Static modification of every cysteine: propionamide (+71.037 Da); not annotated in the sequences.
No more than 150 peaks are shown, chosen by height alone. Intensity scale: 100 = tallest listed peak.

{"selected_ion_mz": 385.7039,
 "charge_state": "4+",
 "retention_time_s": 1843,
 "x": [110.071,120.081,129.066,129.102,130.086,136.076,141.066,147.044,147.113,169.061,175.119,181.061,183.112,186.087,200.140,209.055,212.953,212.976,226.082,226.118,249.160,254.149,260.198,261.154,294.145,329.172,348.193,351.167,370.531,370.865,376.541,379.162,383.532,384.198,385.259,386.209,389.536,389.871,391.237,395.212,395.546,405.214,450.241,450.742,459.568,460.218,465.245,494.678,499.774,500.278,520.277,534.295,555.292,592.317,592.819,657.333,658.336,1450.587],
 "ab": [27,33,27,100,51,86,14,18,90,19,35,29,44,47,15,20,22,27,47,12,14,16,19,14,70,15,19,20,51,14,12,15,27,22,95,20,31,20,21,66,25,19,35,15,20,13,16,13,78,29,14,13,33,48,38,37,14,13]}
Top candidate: ENLGQVNKHEMLK (99%)
Elemental formula: C65H110N20O21S
Calculated monoisotopic mass: 1538.7875 Da
Intensity explained: 44%
Taxon: Bos taurus
Annotation: 129.102 y1-H2O+ | 147.113 y1+ | 499.774 y8++ | 395.212 y10+++ | 130.086 y1-NH3+ | 592.317 y10++ | 226.082 b2-H2O+ | 592.819 y10++ 13C | 657.333 y5+ | 450.241 y7++ | 555.292 y9-NH3++ | 500.278 y8++ 13C | 110.071 Imm-H | 395.546 y10+++ 13C | 391.237 y3+ | 260.198 y2+ | 329.172 y5++ | 450.742 y7++ 13C | 658.336 y5+ 13C | 520.277 y4+

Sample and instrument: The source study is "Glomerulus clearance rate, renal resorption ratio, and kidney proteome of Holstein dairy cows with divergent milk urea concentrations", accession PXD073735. The sample under study is from Bos taurus. Experimental condition: strain: German Holstein; material: kidney cortex and medulla; medium: total mixed ration, 15% crude protein. Digestion was done with trypsin. Instrument | Q Exactive HF.